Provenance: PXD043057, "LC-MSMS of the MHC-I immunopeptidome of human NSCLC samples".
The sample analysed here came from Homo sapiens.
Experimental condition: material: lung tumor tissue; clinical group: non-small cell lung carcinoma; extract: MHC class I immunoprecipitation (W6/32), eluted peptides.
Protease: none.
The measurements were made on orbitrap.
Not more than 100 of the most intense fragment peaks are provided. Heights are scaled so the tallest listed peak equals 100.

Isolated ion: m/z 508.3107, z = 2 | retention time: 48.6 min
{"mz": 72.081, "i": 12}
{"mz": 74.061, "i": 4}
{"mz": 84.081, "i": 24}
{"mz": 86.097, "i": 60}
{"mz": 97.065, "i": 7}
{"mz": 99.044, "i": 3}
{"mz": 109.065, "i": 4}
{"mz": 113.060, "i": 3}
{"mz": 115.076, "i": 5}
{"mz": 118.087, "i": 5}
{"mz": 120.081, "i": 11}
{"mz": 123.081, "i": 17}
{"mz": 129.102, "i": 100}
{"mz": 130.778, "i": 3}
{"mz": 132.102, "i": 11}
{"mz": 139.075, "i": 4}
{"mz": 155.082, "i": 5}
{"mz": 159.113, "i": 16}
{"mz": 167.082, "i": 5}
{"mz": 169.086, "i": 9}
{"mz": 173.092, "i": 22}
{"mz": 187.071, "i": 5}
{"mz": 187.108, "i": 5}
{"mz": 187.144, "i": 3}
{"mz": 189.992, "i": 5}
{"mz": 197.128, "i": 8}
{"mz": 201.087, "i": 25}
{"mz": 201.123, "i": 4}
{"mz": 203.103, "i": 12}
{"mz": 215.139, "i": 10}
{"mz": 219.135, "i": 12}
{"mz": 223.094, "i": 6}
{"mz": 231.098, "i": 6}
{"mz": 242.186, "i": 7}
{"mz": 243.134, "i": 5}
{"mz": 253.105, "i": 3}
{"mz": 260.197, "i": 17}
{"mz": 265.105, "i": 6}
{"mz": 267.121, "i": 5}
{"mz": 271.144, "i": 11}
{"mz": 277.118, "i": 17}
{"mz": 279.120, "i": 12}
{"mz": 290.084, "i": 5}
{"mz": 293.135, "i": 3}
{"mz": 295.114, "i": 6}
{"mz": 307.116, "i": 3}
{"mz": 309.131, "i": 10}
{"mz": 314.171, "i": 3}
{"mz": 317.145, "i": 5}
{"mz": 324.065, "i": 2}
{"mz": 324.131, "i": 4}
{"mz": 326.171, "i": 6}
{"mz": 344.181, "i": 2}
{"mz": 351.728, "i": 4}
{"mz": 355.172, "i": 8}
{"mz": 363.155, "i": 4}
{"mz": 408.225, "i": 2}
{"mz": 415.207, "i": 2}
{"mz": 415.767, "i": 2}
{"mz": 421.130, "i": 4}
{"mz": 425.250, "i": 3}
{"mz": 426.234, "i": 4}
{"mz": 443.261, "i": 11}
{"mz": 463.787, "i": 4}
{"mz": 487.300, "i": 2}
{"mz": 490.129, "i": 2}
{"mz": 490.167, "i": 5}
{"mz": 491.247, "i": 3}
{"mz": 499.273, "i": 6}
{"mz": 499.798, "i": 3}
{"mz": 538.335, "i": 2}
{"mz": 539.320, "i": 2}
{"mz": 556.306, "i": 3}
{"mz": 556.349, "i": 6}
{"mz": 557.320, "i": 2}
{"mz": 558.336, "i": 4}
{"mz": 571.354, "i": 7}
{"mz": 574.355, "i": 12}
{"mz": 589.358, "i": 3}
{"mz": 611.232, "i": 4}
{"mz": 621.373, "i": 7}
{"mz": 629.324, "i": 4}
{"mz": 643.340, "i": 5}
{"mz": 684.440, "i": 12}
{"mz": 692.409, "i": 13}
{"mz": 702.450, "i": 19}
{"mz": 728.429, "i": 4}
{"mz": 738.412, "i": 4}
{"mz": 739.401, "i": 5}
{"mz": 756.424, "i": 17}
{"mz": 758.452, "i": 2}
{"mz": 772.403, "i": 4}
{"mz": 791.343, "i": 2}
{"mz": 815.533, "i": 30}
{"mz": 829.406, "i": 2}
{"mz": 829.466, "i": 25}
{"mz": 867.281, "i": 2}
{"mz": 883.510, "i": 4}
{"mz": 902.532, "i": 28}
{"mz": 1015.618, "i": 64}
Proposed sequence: AEIKNSLKI
Estimated probability: 99%
Mods: none | Calculated monoisotopic mass: 1014.6073 Da | Precursor mass error: -0.5 ppm | Cleavages seen: 7 of 8 | Protein: PC4 and SFRS1-interacting protein (PSIP1, O75475) | Location: 357-365 | Taxon: Homo sapiens | Measured neutral mass: 1014.607 Da
Explained peaks:
84.081 → immonium K-NH3
86.097 → immonium L/I
132.102 → y1
173.092 → a2
201.087 → b2
242.186 → y2-H2O
260.197 → y2
314.171 → b3
351.728 → y6 2+
443.261 → IKNS internal
463.787 → y8-H2O 2+
499.798 → precursor-NH3 2+
556.306 → b5
556.349 → y5-H2O
574.355 → y5
643.340 → b6
684.440 → y6-H2O
702.450 → y6
728.429 → a7
738.412 → b7-H2O
739.401 → b7-NH3
756.424 → b7
815.533 → y7
1015.618 → precursor